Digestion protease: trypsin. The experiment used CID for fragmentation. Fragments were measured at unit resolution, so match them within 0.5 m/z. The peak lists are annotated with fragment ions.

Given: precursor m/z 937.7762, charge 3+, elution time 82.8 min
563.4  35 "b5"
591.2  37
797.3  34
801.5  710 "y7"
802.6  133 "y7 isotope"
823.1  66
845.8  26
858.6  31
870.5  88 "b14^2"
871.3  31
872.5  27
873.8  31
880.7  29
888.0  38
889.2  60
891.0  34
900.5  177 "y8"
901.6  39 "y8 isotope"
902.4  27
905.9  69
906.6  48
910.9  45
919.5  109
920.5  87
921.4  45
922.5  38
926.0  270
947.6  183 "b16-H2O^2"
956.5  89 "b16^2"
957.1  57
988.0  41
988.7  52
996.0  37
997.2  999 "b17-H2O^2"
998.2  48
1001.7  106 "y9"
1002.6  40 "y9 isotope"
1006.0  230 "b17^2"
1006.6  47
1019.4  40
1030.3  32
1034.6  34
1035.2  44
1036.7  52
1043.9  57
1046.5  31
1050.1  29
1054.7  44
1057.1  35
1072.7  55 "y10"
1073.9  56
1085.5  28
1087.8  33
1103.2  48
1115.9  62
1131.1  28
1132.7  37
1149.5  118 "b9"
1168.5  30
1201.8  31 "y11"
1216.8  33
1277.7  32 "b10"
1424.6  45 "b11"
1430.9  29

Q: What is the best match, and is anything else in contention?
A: QTEGFYYFIQFDAEATVPAELESR - 99%

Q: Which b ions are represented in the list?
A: b5, b9, b10, b11, b14, b16 and b17.

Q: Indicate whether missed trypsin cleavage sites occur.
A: No, none.

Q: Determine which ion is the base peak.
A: The peak at m/z 997.2 comes from b17-H2O^2, that is, the first 17 residues (QTEGFYYFIQFDAEATV), charge 2+ after loss of water.

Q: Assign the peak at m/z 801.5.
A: For m/z 801.5, the assignment is y7: the last 7 residues (PAELESR), charge 1+.